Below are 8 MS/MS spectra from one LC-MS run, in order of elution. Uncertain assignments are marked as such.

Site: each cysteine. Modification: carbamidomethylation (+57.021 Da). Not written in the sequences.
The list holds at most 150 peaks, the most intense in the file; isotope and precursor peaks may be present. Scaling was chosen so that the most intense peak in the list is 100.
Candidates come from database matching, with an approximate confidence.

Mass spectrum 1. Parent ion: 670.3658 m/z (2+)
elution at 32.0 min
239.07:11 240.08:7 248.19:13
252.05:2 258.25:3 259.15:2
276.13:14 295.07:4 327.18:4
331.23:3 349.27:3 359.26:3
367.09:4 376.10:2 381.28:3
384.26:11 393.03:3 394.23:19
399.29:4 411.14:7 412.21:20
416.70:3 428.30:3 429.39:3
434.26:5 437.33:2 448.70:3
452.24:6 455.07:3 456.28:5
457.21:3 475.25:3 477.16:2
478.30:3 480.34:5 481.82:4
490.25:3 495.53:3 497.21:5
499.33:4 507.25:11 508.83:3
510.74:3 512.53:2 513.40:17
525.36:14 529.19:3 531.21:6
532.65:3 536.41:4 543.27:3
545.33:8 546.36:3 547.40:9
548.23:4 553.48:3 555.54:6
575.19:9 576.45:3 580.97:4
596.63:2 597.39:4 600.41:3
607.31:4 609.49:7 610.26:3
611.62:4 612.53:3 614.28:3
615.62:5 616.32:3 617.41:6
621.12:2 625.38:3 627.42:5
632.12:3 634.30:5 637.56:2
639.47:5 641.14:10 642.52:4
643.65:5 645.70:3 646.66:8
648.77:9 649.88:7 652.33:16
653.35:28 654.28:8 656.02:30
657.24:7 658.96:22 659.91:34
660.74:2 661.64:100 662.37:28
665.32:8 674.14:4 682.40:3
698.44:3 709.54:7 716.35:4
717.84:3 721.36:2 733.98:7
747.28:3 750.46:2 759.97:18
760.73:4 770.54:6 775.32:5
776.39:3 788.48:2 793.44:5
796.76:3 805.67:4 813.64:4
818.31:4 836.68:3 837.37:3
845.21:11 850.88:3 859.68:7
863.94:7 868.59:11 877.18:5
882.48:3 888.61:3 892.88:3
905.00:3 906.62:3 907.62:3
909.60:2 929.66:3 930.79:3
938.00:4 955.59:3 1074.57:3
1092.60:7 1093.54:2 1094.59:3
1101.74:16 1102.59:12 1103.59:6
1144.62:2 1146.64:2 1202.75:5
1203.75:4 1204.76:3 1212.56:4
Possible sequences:
- HTGDAVLVLGETK (0.99)
Formula: C58H98N16O20
Calculated monoisotopic mass: 1338.7143 Da
Share of listed intensity explained: 22%
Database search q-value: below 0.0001
Measured neutral mass: 1338.717 Da
Explained peaks: 248.19 [y2], 434.26 [y4], 547.40 [y5], 646.66 [y6], 929.66 [y9], 1101.74 [y11], 1202.75 [y12], 239.07 [b2], 411.14 [b4], 793.44 [b8], 906.62 [b9], 1092.60 [b11], 1074.57 [b11-H2O], 661.64 [precursor-H2O 2+], 548.23 [y5 13C], 1093.54 [b11 13C], 1102.59 [y11 13C], 1203.75 [y12 13C]

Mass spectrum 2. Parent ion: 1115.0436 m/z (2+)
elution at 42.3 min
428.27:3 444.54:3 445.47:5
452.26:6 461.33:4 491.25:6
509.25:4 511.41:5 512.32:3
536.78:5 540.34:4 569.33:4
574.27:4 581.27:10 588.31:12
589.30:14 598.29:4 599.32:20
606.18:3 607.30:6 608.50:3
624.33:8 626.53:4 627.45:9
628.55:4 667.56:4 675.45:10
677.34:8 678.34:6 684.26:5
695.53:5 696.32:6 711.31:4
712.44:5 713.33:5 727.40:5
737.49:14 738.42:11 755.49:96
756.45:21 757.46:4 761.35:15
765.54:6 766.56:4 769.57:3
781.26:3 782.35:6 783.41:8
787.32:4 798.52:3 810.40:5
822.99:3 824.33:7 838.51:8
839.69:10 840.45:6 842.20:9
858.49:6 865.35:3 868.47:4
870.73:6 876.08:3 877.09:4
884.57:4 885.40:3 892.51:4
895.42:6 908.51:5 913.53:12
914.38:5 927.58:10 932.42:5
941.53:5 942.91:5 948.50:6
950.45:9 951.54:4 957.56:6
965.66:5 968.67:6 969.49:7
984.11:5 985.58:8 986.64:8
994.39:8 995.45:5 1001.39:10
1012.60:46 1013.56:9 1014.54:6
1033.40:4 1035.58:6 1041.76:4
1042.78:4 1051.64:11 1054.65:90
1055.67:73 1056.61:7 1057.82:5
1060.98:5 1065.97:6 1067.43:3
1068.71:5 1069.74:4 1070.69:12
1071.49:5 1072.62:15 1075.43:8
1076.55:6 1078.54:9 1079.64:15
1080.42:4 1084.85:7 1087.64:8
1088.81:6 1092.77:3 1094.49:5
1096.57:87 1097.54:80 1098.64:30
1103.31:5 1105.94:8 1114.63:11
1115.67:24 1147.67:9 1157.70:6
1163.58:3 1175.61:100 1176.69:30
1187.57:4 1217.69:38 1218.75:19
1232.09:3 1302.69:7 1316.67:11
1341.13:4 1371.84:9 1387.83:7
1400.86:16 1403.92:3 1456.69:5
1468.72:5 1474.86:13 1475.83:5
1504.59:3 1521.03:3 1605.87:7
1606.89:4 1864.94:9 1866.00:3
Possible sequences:
- AGVHSGDSMAVYPPVGMQQAVK (0.95)
- AGVHSGDMSAVYPPVGMQQAVK (0.05)
Formula: C96H153N27O30S2
Calculated monoisotopic mass: 2228.0718 Da
Share of listed intensity explained: 37%
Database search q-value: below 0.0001
Measured neutral mass: 2228.073 Da
Explained peaks, assuming the first: 445.47 [y4], 761.35 [y7], 957.56 [y9], 1054.65 [y10], 1217.69 [y11], 1316.67 [y12], 1387.83 [y13], 1605.87 [y15], 1864.94 [y18], 1079.64 [y21 2+], 452.26 [b5], 509.25 [b6], 624.33 [b7], 711.31 [b8], 913.53 [b10], 1012.60 [b11], 1175.61 [b12], 588.31 [b12 2+], 1468.72 [b15], 1070.69 [y21-H2O 2+], 491.25 [b6-H2O], 824.33 [b9-H2O], 895.42 [b10-H2O], 1105.94 [precursor-H2O 2+], 914.38 [b10 13C], 1013.56 [b11 13C], 1055.67 [y10 13C], 1176.69 [b12 13C], 1218.75 [y11 13C], 1606.89 [y15 13C], 1866.00 [y18 13C]

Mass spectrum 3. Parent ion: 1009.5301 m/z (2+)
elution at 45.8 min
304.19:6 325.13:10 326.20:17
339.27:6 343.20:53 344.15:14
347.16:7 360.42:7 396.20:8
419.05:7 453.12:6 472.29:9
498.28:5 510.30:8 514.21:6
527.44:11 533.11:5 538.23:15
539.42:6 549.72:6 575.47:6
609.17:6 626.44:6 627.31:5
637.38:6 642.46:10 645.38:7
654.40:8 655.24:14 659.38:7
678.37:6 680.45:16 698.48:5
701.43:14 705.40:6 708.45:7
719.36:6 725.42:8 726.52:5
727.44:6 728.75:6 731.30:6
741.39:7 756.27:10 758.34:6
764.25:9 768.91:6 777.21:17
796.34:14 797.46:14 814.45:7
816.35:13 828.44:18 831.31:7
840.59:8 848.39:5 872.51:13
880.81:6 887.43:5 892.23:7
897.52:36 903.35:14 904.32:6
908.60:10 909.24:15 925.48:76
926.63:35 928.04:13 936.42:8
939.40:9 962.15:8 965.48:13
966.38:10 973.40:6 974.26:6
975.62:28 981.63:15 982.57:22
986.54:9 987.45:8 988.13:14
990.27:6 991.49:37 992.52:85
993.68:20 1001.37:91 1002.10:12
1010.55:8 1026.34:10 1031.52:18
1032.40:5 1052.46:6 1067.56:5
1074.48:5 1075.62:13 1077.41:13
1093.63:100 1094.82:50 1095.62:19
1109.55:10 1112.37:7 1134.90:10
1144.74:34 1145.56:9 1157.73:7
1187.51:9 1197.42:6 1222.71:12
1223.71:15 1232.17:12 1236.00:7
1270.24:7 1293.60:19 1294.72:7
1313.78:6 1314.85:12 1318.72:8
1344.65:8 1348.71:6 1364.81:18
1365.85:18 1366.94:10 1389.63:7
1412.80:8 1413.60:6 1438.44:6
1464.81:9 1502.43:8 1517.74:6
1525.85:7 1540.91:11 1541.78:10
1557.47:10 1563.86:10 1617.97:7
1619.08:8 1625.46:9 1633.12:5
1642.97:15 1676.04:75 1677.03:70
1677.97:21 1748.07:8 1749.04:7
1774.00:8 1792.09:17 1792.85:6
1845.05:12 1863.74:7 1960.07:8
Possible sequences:
- RADLVVAAEPYQVQTMAR (0.90)
Formula: C87H144N26O27S
Calculated monoisotopic mass: 2017.0415 Da
Share of listed intensity explained: 35%
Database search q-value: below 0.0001
Measured neutral mass: 2017.046 Da
Explained peaks: 705.40 [y6], 1093.63 [y9], 1222.71 [y10], 1293.60 [y11], 1364.81 [y12], 1676.04 [y15], 343.20 [b3], 654.40 [b6], 725.42 [b7], 796.34 [b8], 925.48 [b9], 1313.78 [b12], 1412.80 [b13], 1540.91 [b14], 816.35 [y7-NH3], 1075.62 [y9-H2O], 1774.00 [y16-NH3], 1845.05 [y17-NH3], 325.13 [b3-H2O], 326.20 [b3-NH3], 637.38 [b6-NH3], 708.45 [b7-NH3], 908.60 [b9-NH3], 527.44 [a5], 626.44 [a6], 1157.73 [a11], 926.63 [b9 13C], 1094.82 [y9 13C], 1294.72 [y11 13C], 1365.85 [y12 13C], 1413.60 [b13 13C], 1541.78 [b14 13C], 1677.03 [y15 13C]

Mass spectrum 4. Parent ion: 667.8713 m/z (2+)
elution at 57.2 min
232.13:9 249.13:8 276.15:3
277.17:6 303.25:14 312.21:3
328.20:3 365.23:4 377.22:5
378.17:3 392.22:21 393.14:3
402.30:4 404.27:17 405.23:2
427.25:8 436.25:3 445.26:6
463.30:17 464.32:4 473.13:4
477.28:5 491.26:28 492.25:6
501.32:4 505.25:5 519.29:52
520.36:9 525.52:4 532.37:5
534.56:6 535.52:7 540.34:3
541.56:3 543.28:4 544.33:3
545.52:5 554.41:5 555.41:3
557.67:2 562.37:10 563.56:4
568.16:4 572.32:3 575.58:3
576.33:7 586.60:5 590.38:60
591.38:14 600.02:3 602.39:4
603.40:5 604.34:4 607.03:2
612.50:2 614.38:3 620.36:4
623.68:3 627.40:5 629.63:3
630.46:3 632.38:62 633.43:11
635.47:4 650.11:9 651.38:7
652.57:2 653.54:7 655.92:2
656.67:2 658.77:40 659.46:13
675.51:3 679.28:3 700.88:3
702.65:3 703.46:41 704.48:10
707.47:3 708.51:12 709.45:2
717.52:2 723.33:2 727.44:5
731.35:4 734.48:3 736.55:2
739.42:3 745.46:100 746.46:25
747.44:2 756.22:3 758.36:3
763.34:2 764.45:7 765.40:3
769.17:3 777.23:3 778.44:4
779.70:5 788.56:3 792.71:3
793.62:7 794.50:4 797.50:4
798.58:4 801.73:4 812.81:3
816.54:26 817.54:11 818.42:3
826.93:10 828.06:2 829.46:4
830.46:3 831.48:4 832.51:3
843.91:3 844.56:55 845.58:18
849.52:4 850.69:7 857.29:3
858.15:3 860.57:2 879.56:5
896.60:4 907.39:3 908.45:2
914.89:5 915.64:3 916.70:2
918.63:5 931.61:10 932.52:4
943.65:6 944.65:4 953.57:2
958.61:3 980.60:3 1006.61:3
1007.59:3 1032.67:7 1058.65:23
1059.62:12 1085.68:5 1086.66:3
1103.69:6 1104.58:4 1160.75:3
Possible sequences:
- LYDVVIIDTAGR (0.99)
Formula: C60H99N15O19
Calculated monoisotopic mass: 1333.7242 Da
Share of listed intensity explained: 64%
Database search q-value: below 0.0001
Measured neutral mass: 1333.728 Da
Explained peaks: 232.13 [y2], 303.25 [y3], 404.27 [y4], 519.29 [y5], 632.38 [y6], 745.46 [y7], 844.56 [y8], 943.65 [y9], 1058.65 [y10], 277.17 [b2], 392.22 [b3], 491.26 [b4], 590.38 [b5], 703.46 [b6], 816.54 [b7], 931.61 [b8], 1032.67 [b9], 1103.69 [b10], 1160.75 [b11], 501.32 [y5-H2O], 614.38 [y6-H2O], 727.44 [y7-H2O], 572.32 [b5-H2O], 1085.68 [b10-H2O], 463.30 [a4], 562.37 [a5], 658.77 [precursor-H2O 2+], 393.14 [b3 13C], 405.23 [y4 13C], 492.25 [b4 13C], 520.36 [y5 13C], 591.38 [b5 13C], 633.43 [y6 13C], 704.48 [b6 13C], 746.46 [y7 13C], 817.54 [b7 13C], 845.58 [y8 13C], 932.52 [b8 13C], 944.65 [y9 13C], 1059.62 [y10 13C], 1086.66 [b10-H2O 13C], 1104.58 [b10 13C]

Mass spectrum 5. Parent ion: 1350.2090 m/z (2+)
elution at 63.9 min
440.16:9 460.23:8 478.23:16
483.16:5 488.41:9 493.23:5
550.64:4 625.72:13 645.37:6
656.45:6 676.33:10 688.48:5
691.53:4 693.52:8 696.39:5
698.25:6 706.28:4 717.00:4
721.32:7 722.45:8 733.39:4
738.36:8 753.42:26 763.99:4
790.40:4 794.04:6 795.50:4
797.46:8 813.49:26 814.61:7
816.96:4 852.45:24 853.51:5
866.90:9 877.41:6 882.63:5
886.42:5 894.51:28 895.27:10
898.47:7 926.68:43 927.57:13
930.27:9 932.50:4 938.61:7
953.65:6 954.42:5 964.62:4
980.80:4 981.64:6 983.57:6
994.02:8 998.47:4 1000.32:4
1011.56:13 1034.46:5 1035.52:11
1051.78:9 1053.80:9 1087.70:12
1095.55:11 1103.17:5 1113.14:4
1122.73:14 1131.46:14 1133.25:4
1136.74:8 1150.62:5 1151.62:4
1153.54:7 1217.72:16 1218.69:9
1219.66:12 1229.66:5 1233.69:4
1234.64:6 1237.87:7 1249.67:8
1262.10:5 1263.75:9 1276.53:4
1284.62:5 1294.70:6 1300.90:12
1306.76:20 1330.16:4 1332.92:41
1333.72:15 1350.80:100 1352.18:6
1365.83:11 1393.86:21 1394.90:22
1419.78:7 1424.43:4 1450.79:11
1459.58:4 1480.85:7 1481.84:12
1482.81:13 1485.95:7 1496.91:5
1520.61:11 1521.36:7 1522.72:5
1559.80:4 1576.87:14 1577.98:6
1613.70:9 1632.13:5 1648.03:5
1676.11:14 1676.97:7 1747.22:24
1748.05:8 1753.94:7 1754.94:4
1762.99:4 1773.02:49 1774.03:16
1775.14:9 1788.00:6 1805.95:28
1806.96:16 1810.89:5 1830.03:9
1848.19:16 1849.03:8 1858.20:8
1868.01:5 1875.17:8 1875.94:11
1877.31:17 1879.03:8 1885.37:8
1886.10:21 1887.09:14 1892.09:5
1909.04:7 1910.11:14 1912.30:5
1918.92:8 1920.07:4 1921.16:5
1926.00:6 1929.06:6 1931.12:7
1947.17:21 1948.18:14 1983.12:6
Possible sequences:
- VGPWANLRPGTMLGPQATVGAFTETK (0.99)
Formula: C121H191N33O35S
Calculated monoisotopic mass: 2698.3901 Da
Share of listed intensity explained: 28%
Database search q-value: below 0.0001
Measured neutral mass: 2698.403 Da
Explained peaks: 478.23 [y4], 696.39 [y6], 753.42 [y7], 852.45 [y8], 953.65 [y9], 1249.67 [y12], 1306.76 [y13], 1419.78 [y14], 1805.95 [y18], 1300.90 [y25 2+], 440.16 [b4], 738.36 [b7], 894.51 [b8], 1393.86 [b13], 1450.79 [b14], 1676.11 [b16], 1747.22 [b17], 1848.19 [b18], 1947.17 [b19], 493.23 [b5-H2O], 721.32 [b7-NH3], 877.41 [b8-NH3], 1263.75 [b12-NH3], 1830.03 [b18-H2O], 1929.06 [b19-H2O], 853.51 [y8 13C], 1394.90 [b13 13C], 1676.97 [b16 13C], 1748.05 [b17 13C], 1806.96 [y18 13C], 1849.03 [b18 13C], 1948.18 [b19 13C]

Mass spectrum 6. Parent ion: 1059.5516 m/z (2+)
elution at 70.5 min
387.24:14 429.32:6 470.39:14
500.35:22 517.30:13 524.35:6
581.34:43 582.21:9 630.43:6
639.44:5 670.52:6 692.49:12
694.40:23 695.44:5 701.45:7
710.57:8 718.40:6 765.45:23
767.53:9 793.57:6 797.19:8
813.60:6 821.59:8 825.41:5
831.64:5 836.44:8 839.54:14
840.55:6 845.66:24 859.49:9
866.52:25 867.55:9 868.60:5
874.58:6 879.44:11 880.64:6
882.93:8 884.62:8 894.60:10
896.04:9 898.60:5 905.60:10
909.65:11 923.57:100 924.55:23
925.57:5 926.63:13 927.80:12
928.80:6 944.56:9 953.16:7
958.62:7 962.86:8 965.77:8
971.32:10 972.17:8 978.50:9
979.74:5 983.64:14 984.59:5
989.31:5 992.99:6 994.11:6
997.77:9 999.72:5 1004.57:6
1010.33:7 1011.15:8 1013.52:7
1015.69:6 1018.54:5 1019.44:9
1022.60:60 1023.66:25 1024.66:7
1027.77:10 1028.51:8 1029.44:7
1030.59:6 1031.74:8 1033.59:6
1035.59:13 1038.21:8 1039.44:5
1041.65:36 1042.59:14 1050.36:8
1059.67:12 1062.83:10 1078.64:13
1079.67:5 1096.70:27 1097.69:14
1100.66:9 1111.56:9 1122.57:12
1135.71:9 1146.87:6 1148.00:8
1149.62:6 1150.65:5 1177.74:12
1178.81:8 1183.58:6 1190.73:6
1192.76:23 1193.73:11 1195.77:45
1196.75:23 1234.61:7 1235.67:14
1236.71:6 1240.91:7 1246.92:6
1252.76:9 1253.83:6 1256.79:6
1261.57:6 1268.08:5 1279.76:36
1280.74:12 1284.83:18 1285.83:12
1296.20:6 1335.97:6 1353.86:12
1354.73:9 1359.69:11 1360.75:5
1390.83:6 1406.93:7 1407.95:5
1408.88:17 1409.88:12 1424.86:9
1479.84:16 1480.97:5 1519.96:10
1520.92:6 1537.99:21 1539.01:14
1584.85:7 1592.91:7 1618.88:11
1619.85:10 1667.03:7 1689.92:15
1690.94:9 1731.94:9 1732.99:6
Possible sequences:
- VIDTPLAESGIVGTAIGM(+15.99)AMR (0.55)
- VIDTPLAESGIVGTAIGMAM(+15.99)R (0.45)
Measured neutral mass: 2117.089 Da
Explained peaks, assuming the first: 524.35 [y4], 581.34 [y5], 694.40 [y6], 765.45 [y7], 866.52 [y8], 923.57 [y9], 1022.60 [y10], 1135.71 [y11], 1192.76 [y12], 1279.76 [y13], 1408.88 [y14], 1479.84 [y15], 1592.91 [y16], 797.19 [y16 2+], 1689.92 [y17], 845.66 [y17 2+], 896.04 [y18 2+], 429.32 [b4], 639.44 [b6], 710.57 [b7], 839.54 [b8], 926.63 [b9], 983.64 [b10], 1096.70 [b11], 1195.77 [b12], 1252.76 [b13], 1353.86 [b14], 1424.86 [b15], 1537.99 [b16], 1004.57 [y10-H2O], 1390.83 [y14-H2O], 692.49 [b7-H2O], 821.59 [b8-H2O], 1078.64 [b11-H2O], 1177.74 [b12-H2O], 1406.93 [b15-H2O], 1519.96 [b16-H2O], 898.60 [a9], 582.21 [y5 13C], 695.44 [y6 13C], 840.55 [b8 13C], 867.55 [y8 13C], 924.55 [y9 13C], 984.59 [b10 13C], 1023.66 [y10 13C], 1079.67 [b11-H2O 13C], 1097.69 [b11 13C], 1178.81 [b12-H2O 13C], 1193.73 [y12 13C], 1196.75 [b12 13C], 1253.83 [b13 13C], 1280.74 [y13 13C], 1354.73 [b14 13C], 1407.95 [b15-H2O 13C], 1409.88 [y14 13C], 1480.97 [y15 13C], 1520.92 [b16-H2O 13C], 1539.01 [b16 13C], 1690.94 [y17 13C]

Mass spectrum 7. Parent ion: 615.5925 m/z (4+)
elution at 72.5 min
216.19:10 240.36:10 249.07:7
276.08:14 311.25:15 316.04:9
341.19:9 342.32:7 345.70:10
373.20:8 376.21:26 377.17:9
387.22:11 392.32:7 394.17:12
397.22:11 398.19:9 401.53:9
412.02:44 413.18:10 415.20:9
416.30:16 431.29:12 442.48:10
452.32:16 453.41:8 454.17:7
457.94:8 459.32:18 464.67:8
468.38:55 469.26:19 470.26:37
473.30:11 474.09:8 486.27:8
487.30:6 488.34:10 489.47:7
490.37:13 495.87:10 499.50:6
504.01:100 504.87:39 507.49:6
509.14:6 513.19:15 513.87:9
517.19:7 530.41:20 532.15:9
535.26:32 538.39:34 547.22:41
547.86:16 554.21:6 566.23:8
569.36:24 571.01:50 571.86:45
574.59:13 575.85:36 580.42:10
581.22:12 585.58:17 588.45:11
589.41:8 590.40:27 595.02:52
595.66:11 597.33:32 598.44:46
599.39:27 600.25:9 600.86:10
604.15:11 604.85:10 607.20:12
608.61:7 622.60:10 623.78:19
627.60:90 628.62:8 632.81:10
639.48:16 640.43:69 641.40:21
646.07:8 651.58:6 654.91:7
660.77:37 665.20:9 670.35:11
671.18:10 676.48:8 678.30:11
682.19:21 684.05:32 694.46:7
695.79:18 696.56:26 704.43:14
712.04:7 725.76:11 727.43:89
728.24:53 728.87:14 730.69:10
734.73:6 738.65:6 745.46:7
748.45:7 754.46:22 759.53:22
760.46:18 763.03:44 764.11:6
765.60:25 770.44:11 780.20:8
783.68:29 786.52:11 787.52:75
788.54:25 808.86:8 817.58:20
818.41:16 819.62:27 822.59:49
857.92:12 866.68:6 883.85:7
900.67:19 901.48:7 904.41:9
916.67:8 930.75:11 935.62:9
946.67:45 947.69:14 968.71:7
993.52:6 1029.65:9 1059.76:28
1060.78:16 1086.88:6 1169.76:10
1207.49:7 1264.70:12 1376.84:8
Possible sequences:
- HRADITGALASLLADAAEALPARR (0.90)
Formula: C105H179N35O33
Calculated monoisotopic mass: 2458.3405 Da
Share of listed intensity explained: 27%
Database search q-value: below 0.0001
Measured neutral mass: 2458.341 Da
Explained peaks: 499.50 [y4], 535.26 [y10 2+], 627.60 [y12 2+], 684.05 [y13 2+], 727.43 [y14 2+], 763.03 [y15 2+], 509.14 [y15 3+], 819.62 [y16 2+], 694.46 [b6], 376.21 [b7 2+], 822.59 [b8], 412.02 [b8 2+], 935.62 [b9], 468.38 [b9 2+], 504.01 [b10 2+], 604.15 [b12 2+], 1029.65 [b21 2+], 676.48 [b6-H2O], 595.02 [b12-H2O 2+], 660.77 [b13 2+ or y20 3+]

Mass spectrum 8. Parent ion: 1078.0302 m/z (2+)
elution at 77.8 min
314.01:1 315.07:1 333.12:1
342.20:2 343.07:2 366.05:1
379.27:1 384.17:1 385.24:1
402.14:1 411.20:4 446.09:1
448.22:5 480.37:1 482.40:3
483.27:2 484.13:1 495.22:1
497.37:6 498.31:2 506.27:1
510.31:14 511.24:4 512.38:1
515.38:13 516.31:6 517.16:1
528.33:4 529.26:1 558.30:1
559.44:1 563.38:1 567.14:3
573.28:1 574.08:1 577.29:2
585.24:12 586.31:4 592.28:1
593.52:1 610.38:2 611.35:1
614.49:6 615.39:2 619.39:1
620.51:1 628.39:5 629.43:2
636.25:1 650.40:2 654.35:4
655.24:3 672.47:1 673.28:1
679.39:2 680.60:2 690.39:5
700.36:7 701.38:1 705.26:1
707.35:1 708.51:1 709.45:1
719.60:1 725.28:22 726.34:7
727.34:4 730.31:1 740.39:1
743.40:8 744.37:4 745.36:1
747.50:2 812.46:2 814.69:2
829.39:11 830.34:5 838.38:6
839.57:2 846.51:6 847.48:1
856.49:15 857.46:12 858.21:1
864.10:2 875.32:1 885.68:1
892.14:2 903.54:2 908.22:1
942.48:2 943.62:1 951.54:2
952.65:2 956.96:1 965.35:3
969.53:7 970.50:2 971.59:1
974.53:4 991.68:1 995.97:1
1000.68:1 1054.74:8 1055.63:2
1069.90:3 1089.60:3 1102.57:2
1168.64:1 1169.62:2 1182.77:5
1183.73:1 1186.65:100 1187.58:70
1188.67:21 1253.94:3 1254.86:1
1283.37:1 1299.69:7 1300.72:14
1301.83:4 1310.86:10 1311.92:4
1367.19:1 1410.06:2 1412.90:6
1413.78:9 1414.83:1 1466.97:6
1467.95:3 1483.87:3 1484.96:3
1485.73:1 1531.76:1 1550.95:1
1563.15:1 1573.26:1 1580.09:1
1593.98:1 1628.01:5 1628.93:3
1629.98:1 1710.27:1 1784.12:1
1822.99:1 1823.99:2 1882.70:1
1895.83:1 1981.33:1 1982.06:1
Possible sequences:
- (-17.03)-QMVSVGSALIPFLEHDDASR (0.99)
Formula: C94H147N25O31S
Calculated monoisotopic mass: 2154.0416 Da
Share of listed intensity explained: 53%
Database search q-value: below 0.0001
Measured neutral mass: 2154.046 Da
Explained peaks: 448.22 [y4], 700.36 [y6], 829.39 [y7], 942.48 [y8], 1089.60 [y9], 1186.65 [y10], 1299.69 [y11], 1412.90 [y12], 1483.87 [y13], 342.20 [b3], 528.33 [b5], 585.24 [b6], 743.40 [b8], 856.49 [b9], 969.53 [b10], 1169.62 [y10-NH3], 411.20 [b4-H2O], 510.31 [b5-H2O], 654.35 [b7-H2O], 725.28 [b8-H2O], 838.38 [b9-H2O], 529.26 [b5 13C], 586.31 [b6 13C], 701.38 [y6 13C], 744.37 [b8 13C], 830.34 [y7 13C], 943.62 [y8 13C], 970.50 [b10 13C], 1187.58 [y10 13C], 1484.96 [y13 13C]

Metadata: Species: Cutibacterium granulosum DSM 20700. The proteins were cleaved with trypsin. Instrument and fragmentation method: Orbitrap Fusion Lumos, CID. The fragment scans are low resolution (about ±0.5 m/z).